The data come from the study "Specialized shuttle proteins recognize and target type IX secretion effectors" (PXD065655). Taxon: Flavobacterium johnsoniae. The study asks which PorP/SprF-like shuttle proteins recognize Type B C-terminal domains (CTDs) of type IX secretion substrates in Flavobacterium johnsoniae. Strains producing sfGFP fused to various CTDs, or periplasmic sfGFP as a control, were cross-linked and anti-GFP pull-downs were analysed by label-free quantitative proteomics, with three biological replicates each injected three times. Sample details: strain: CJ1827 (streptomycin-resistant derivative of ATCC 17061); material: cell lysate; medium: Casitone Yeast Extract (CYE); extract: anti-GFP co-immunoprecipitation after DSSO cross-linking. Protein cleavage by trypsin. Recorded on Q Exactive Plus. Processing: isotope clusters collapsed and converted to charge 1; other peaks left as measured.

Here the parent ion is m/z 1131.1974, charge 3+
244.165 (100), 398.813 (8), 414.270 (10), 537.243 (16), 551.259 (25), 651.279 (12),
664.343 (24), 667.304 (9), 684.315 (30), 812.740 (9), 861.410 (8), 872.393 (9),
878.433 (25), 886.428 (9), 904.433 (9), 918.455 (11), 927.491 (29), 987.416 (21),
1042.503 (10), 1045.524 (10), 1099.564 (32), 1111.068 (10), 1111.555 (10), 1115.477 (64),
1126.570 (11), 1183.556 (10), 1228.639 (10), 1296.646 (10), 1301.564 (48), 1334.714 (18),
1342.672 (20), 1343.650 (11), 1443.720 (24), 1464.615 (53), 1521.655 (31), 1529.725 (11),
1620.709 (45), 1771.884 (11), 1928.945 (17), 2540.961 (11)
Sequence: H(+57.02)GGDIFSTDQWYGVGTGLTNETAGNNDLGIPK
Certainty: speculative
Lower-ranked matches: HGGD(+57.02)IFSTDQWYGVGTGLTNETAGNNDLGIPK, speculative; (+57.02)-HGGDIFSTDQWYGVGTGLTNETAGNNDLGIPK, speculative
Localization is not certain.
Observed mass: 3390.570 Da
Annotation (first sequence):
244.165 (100) = y2, 398.813 (8) = unknown, 414.270 (10) = y4, 537.243 (16) = b5, 551.259 (25) = unknown, 651.279 (12) = b11²⁺,
664.343 (24) = unknown, 667.304 (9) = unknown, 684.315 (30) = b6, 812.740 (9) = unknown, 861.410 (8) = unknown, 872.393 (9) = b8,
878.433 (25) = unknown, 886.428 (9) = y18²⁺, 904.433 (9) = unknown, 918.455 (11) = unknown, 927.491 (29) = y9, 987.416 (21) = b9,
1042.503 (10) = unknown, 1045.524 (10) = unknown, 1099.564 (32) = y11, 1111.068 (10) = unknown, 1111.555 (10) = unknown, 1115.477 (64) = b10,
1126.570 (11) = unknown, 1183.556 (10) = unknown, 1228.639 (10) = y12, 1296.646 (10) = unknown, 1301.564 (48) = b11, 1334.714 (18) = unknown,
1342.672 (20) = y13, 1343.650 (11) = unknown, 1443.720 (24) = y14, 1464.615 (53) = b12, 1521.655 (31) = b13, 1529.725 (11) = unknown,
1620.709 (45) = b14, 1771.884 (11) = y18, 1928.945 (17) = unknown, 2540.961 (11) = unknown